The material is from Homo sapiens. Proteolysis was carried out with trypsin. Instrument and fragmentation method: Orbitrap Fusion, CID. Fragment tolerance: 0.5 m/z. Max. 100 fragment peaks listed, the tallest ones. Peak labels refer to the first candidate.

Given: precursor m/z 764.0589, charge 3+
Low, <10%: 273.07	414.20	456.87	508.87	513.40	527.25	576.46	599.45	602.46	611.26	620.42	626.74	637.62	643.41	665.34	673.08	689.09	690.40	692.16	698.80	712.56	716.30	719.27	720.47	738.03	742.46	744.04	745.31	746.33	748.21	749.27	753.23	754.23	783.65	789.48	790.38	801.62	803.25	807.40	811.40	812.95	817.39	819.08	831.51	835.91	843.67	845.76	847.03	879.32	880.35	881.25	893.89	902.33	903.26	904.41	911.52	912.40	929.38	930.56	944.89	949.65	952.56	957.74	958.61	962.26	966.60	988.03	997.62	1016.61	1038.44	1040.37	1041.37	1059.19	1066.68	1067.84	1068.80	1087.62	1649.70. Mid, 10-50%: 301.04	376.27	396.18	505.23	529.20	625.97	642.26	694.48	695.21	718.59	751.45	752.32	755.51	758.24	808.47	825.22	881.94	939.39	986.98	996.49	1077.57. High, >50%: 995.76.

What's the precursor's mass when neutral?
Mass (neutral) 2289.155 Da, computed as (m/z − 1.00728) × 3.

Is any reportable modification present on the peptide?
Yes, namely a TMT 6/10/11-plex tag on K16.

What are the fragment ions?
m/z 376.27: y1 +K[TMT6plex]
m/z 505.23: y2 +E
m/z 642.26: y3 +H
m/z 789.48: y4 +F
m/z 1016.61: y6 +NL
m/z 1087.62: y7 +A
m/z 625.97: y8(2+) +Y
m/z 694.48: y9(2+) +H
m/z 881.94: y12(2+) +FIN
m/z 939.39: y13(2+) +D
m/z 995.76: y14(2+) +L
m/z 718.59: y15(3+) +Y
m/z 301.04: b2 +HY
m/z 414.20: b3 +L
m/z 529.20: b4 +D
m/z 1040.37: b8
m/z 695.21: b11(2+) +YAN
m/z 825.22: b13(2+) +LF
m/z 273.07: a2
m/z 751.45: y10(2+) or b12(2+)
m/z 986.98: y14-NH3(2+) or y14-H2O(2+)
m/z 758.24: prec-H2O(3+)
m/z 643.41: y3 iso1

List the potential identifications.
- HYLDFINHYANLFHEK[TMT6plex], probability 99%

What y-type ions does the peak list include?
y1, y2, y3, y4, y6, y7, y8, y9, y12, y13, y14 and y15.

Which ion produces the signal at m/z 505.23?
For m/z 505.23, the assignment is y2: the last 2 residues (EK), charge 1+.

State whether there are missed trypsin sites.
Count: 0.